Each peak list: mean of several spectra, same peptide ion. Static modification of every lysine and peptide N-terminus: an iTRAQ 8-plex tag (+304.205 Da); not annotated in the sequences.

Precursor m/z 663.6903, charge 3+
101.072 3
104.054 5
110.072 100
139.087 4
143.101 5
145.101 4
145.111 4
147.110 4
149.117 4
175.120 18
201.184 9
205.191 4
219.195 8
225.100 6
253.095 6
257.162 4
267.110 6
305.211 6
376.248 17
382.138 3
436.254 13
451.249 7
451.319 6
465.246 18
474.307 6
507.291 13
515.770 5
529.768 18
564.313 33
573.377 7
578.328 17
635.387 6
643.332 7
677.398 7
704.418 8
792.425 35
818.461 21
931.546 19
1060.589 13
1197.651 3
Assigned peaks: y1 +R = 175.120, y4 +SLV = 474.307, y5 +V = 573.377, y6 +M = 704.418, y7 +N = 818.461, y8 +I = 931.546, y9 +E = 1060.589, y10 +H = 1197.651, b1 +A = 376.248, b2 +M = 507.291, b3 +A = 578.328, b4 +V = 677.398, b5 +D = 792.425, b6++ +H = 465.246, b7++ +E = 529.768, b9++ +IN = 643.332, y2-NH3 = 257.162, internal DH-CO = 225.100, internal DH = 253.095, internal HE = 267.110, internal DHE = 382.138, imm. M = 104.054, imm. H = 110.072, intact tag = 305.211
Rank 1: AMAVDHEINMVSLVR (confident, 99%)
Modified residues: only the fixed ones; Theoretical neutral mass: 1988.0490 Da; Backbone bonds with an ion: 12 of 14; Source protein: NADH-quinone oxidoreductase subunit F (nuoF, P31979); Species: Escherichia coli; Residues the ladder does not order: S12-V14

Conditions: In terms of species, the sample is from Escherichia coli. MS/MS fragmentation: HCD.